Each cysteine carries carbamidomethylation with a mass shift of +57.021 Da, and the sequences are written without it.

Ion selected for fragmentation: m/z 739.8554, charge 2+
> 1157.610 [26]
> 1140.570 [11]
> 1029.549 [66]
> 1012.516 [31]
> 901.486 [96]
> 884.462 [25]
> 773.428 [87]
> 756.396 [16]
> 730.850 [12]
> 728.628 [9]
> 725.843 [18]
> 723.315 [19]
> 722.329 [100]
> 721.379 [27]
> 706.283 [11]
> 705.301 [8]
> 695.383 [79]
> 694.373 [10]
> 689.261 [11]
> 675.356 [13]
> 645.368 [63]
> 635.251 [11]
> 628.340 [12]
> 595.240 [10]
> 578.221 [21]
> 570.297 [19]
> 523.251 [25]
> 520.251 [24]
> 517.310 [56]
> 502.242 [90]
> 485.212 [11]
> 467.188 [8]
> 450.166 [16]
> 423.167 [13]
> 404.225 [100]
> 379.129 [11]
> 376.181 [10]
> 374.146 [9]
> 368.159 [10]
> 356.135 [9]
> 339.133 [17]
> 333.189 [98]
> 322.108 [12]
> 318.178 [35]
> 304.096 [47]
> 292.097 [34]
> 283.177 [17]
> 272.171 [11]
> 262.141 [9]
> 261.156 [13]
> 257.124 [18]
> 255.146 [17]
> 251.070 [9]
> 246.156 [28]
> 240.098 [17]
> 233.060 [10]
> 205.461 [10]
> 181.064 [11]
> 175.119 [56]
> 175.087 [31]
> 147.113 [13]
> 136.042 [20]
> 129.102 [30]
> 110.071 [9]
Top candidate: ASM(+31.99)QQQQQLASAR
Probability: 0.90
PTMs: dioxidation on M3; Calculated mass: 1477.6943 Da; Precursor mass error: +1.3 ppm; Share of listed intensity explained: 56%; Backbone bonds with an ion: 10 of 12; Protein's organism: Homo sapiens; Neutral mass: 1477.696 Da
Assignments: y4 at 404.225 | y3 at 333.189 | y8 at 901.486 | y7 at 773.428 | y9 at 1029.549 | y6 at 645.368 | y1 at 175.119 | y5 at 517.310 | b3-18 at 304.096 | M(+31.99)Q internal at 292.097 | y9-17 at 1012.516 | y2 at 246.156 | y10 at 1157.610 | y8-17 at 884.462 | b5 at 578.221 | y10-18^2 at 570.297 | QQ internal at 257.124 | y7-17 at 756.396 | b4 at 450.166 | b3 at 322.108 | precursor-18^2 at 730.850 | y6-17 at 628.340 | y10-17 at 1140.570 | SM(+31.99)Q internal at 379.129 | b6 at 706.283 | b6-17 at 689.261 | SM(+31.99)-18 internal at 233.060 | SM(+31.99) internal at 251.070

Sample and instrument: Source species: Homo sapiens. Recorded for this sample: material: anti-Flag immunoprecipitate from whole-cell lysate; extract: Flag affinity pull-down, SDS-PAGE gel bands. Cleaved with trypsin. Acquisition details: instrument Q Exactive HF, fragmentation HCD.